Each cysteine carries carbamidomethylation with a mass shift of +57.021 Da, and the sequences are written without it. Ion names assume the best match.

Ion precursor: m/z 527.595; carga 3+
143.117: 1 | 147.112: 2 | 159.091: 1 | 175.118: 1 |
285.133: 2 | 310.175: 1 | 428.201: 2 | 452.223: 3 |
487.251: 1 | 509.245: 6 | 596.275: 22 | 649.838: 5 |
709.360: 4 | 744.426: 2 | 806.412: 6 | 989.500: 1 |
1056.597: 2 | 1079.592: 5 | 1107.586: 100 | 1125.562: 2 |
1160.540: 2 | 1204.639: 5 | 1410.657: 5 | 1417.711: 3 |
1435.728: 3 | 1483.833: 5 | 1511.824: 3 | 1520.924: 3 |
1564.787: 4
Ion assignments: 147.112 y1 +K | 487.251 y5 | 1125.562 y11 | 1410.657 y14 +P[Oxidation]GD | 143.117 a2
Ranked matches:
  GIP[Oxidation]GDP[Oxidation]AFGHLGP[Oxidation]P[Oxidation]GK (prob. 35%)
  none of these (prob. 65%)
Precursor neutral mass: 1579.763 Da

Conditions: The sample under study is from Homo sapiens. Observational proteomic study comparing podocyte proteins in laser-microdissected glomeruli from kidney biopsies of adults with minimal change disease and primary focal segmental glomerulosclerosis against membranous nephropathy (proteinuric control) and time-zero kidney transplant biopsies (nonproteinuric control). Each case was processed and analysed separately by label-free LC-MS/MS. Conditions of this sample: material: kidney glomeruli (laser-microdissected, FFPE biopsy); clinical group: control (time zero kidney transplant). The digestion used trypsin. The data come from Q Exactive.